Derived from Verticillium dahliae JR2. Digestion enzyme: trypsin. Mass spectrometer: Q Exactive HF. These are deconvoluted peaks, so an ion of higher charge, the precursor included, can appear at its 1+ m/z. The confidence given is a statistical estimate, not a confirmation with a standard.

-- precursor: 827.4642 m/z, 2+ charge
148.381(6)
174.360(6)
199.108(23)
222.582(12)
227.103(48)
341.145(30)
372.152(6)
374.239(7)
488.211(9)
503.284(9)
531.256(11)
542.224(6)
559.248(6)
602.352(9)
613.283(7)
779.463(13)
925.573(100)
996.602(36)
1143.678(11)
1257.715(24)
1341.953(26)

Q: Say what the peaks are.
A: y3 (374.239), y4 (503.284), y5 (602.352), y8 (925.573), y9 (996.602), y10 (1143.678), y11 (1257.715), internal PE-CO (199.108), internal PE (227.103), internal PEN (341.145), internal PENF (488.211), internal PENFA (559.248)

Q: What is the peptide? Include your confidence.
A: GLPENFAPLLVENIK (99%)